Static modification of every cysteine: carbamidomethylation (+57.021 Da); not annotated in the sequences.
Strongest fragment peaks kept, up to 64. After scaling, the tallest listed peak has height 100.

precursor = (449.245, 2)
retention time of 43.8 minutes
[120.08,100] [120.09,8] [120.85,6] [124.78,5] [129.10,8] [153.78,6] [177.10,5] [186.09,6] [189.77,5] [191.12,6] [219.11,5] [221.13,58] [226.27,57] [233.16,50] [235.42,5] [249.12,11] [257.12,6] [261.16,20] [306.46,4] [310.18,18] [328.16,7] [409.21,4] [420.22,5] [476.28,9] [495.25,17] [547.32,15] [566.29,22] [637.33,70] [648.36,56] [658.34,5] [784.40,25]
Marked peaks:
mz,ion
120.08,imm F
129.10,y1-H2O
186.09,int. GQ
191.12,int. FA-CO
219.11,int. FA
233.16,a2
257.12,int. AGQ
261.16,b2
310.18,y2
328.16,int. AAGQ
420.22,y3-H2O
495.25,y4
566.29,y5
637.33,y6
784.40,y7
Matches:
1. LFAAGQYK [near certain, 99%]
Mods: none | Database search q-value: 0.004 | From protein: Clathrin heavy chain (CHLRE_02g101400v5, A0A2K3E2B8) | Taxon: Chlamydomonas reinhardtii | Order taken from the database: G5-Q6, Y7-K8

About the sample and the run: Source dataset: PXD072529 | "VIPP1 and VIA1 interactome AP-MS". The study's record names Synechocystis sp. PCC 6803 and Chlamydomonas reinhardtii. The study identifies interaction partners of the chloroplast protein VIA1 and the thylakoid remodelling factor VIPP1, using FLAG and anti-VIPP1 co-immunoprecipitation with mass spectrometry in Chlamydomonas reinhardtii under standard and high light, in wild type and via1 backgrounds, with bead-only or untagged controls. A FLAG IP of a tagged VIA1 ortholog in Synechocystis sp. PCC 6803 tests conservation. Conditions of this sample: extract: co-immunoprecipitation eluate, in-gel trypsin digest. Protein cleavage by trypsin. How were the ions fragmented? By HCD.